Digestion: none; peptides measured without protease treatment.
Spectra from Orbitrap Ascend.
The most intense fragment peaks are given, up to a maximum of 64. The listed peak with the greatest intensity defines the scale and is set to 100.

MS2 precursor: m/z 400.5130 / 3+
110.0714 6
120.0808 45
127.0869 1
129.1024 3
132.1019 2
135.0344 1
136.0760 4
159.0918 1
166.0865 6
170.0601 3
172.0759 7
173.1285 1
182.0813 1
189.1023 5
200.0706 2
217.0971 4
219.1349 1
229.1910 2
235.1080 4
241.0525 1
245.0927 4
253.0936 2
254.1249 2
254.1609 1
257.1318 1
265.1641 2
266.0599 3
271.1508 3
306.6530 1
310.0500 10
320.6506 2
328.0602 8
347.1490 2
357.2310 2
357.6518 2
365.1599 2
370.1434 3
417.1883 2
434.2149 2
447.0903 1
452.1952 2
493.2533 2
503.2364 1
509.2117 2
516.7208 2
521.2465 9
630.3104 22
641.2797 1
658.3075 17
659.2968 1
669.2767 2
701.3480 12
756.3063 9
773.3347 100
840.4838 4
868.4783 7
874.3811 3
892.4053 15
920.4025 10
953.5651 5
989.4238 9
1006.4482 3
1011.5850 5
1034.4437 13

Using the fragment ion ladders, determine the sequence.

Neutral mass 1198.517 Da (precursor m/z 400.5130, 3+).

b ions, from the N-terminus, starting at a proton (1.007):
b2 271.1508: +270.1435 = a gap that could be N + R
b3 434.2149: +163.0641 = Y
b4 521.2465: +87.0316 = S
b5 658.3075: +137.0610 = H
b6 773.3347: +115.0272 = D
b7 920.4025: +147.0678 = F
b8 1034.4437: +114.0412 = N
Remainder from the last b ion to MH+ minus water: 147.07 = F

Partial sequence: (270.1435 Da)YSHDFNF.

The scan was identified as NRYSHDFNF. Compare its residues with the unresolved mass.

The gap of 270.1435 is NR, calculated 270.144.
Peptide mass: 1198.516 Da (calculated).

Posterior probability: 0.99
Annotated peaks: 166.09 = y_1, 271.15 = b_2, 434.21 = b_3, 521.25 = b_4, 658.31 = b_5, 773.33 = b_6, 920.40 = b_7, 1034.44 = b_8, 254.12 = b_2-NH3, 417.19 = b_3-NH3, 503.24 = b_4-H2O, 641.28 = b_5-NH3, 320.65 = b_5-H2O++, 756.31 = b_6-NH3, 452.20 = b_7-NH3++, 509.21 = b_8-NH3++, 493.25 = a_4, 630.31 = a_5, 892.41 = a_7, 1006.45 = a_8, 253.09 = HD internal, 110.07 = immonium H, 120.08 = immonium F, 136.08 = immonium Y